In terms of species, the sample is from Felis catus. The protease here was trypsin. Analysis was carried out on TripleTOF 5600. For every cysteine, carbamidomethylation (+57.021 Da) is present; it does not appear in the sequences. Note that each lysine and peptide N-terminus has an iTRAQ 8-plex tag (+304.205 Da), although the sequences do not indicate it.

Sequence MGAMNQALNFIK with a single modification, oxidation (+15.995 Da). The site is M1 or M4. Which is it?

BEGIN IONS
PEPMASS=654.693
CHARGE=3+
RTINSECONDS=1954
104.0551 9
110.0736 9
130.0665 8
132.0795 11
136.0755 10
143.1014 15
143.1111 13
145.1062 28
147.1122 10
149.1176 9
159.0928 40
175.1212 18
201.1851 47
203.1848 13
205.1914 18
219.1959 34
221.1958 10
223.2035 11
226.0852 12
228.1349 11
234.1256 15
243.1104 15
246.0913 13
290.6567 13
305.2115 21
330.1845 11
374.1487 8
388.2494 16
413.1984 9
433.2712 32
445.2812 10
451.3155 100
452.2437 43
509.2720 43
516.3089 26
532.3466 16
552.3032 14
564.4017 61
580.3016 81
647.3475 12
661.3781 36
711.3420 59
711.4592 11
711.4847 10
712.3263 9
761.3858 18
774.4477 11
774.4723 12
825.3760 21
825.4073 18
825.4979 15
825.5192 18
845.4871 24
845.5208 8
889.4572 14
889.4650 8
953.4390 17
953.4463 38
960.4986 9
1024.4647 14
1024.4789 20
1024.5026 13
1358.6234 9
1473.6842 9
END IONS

The fragment evidence, b(1) at 452.2437, b(2) at 509.2720 and b(3) at 580.3016, agrees with M1 but not with M4. The modification is placed on M1, which gives M[+15.9949]GAMNQALNFIK.

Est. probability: 99%
Annotated peaks:
104.0551,imm M
305.2115,tag ion
374.1487,int. MNQ
451.3155,y(1)
452.2437,b(1)
509.2720,b(2)
516.3089,b(3)-CH4SO
552.3032,a(3)
564.4017,y(2)
580.3016,b(3)
647.3475,b(4)-CH4SO
711.3420,b(4)
711.4592,y(3)
761.3858,b(5)-CH4SO
825.3760,b(5)
825.5192,y(4)
953.4463,b(6)
1024.4789,b(7)